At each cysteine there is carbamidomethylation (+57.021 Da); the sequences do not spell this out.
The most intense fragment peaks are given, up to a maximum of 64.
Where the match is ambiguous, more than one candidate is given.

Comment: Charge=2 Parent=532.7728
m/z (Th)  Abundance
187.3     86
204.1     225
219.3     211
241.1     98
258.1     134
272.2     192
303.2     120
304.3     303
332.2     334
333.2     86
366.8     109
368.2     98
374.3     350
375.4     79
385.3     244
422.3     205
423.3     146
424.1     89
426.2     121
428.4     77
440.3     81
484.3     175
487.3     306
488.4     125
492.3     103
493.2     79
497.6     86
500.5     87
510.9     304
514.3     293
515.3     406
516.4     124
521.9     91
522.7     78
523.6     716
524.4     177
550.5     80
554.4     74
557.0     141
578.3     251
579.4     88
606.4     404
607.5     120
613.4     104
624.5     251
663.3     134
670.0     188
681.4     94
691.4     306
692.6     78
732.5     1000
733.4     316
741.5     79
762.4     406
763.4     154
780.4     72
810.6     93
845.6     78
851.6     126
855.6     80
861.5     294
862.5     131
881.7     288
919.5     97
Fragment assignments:
523.6,precursor-H2O++
762.4,b(7)
374.3,y(4)
487.3,y(5)
691.4,b(6)
861.5,b(8)
624.5,y(6)
578.3,b(5)
204.1,y(2)
763.4,b(7) isotope
862.5,b(8) isotope
488.4,y(5) isotope
303.2,y(3)
579.4,b(5) isotope
375.4,y(4) isotope
692.6,b(6) isotope
Best hit: [Gln->pyro-Glu]-QAEEHLAVGK [99%]
Molecular formula: C46H73N13O16
Mass error: +1.1 ppm
Explained intensity: 32%
Bonds covered: 5 of 9
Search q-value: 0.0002

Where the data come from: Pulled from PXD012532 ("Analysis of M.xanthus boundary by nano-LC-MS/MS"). The sample analysed here came from Myxococcus xanthus DK 1622. The sample: strain: DK1622; material: colony cells from interaction zone; medium: CTT agar (1.5%); pairing: wild type with wild type (non-boundary); genotype: wild type. Peptides were generated by digestion with trypsin. Precursors were fragmented using CID; instrument: LTQ Orbitrap Velos. Fragment tolerance: 0.5 m/z.